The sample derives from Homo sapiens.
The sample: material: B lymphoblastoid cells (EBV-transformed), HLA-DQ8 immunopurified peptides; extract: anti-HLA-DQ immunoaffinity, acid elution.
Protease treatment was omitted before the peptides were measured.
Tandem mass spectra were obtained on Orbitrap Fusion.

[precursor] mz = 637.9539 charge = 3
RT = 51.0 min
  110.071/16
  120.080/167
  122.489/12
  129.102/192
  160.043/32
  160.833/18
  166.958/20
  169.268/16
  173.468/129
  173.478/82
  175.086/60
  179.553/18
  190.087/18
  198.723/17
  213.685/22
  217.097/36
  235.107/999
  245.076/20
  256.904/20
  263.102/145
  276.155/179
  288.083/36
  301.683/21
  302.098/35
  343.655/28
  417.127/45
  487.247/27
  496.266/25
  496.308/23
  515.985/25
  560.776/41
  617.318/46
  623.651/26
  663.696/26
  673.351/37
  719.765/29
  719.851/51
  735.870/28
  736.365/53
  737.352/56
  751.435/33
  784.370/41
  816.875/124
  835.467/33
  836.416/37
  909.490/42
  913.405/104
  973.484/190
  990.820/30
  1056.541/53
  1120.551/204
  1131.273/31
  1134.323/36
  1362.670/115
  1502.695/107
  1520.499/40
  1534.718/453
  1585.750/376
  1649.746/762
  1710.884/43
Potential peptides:
- DFDGDEIFHVDM(+15.99)AKKE | 0.99
Mods: oxidation on M12; Elemental formula: C83H122N20O30S; Monoisotopic mass: 1910.8356 Da; Precursor error: +2.2 ppm; Share of listed intensity explained: 71%; Bond coverage: 9 of 15; Protein's organism: Homo sapiens; Measured neutral mass: 1910.840 Da; Residues whose order the peaks leave open: D1-F2, G4-D5, D11-K14, K15-E16
Peak labels:
  110.071/16 [imm H]
  120.080/167 [imm F]
  122.489/12 [none]
  129.102/192 [none]
  160.043/32 [none]
  160.833/18 [none]
  166.958/20 [none]
  169.268/16 [none]
  173.468/129 [none]
  173.478/82 [none]
  175.086/60 [none]
  179.553/18 [none]
  190.087/18 [none]
  198.723/17 [none]
  213.685/22 [none]
  217.097/36 [none]
  235.107/999 [a(2)]
  245.076/20 [int(DE)]
  256.904/20 [none]
  263.102/145 [b(2)]
  276.155/179 [y(2)]
  288.083/36 [int(DGD)]
  301.683/21 [none]
  302.098/35 [int(GDE)]
  343.655/28 [none]
  417.127/45 [int(DGDE)]
  487.247/27 [y(8)(2+)]
  496.266/25 [none]
  496.308/23 [none]
  515.985/25 [none]
  560.776/41 [y(9)(2+)]
  617.318/46 [y(10)(2+)]
  623.651/26 [none]
  663.696/26 [none]
  673.351/37 [y(6)-CH4SO]
  719.765/29 [none]
  719.851/51 [none]
  735.870/28 [none]
  736.365/53 [none]
  737.352/56 [y(6)]
  751.435/33 [none]
  784.370/41 [none]
  816.875/124 [none]
  835.467/33 [none]
  836.416/37 [y(7)]
  909.490/42 [none]
  913.405/104 [none]
  973.484/190 [y(8)]
  990.820/30 [none]
  1056.541/53 [y(9)-CH4SO]
  1120.551/204 [y(9)]
  1131.273/31 [none]
  1134.323/36 [none]
  1362.670/115 [y(11)]
  1502.695/107 [none]
  1520.499/40 [none]
  1534.718/453 [y(13)]
  1585.750/376 [y(14)-CH4SO]
  1649.746/762 [y(14)]
  1710.884/43 [none]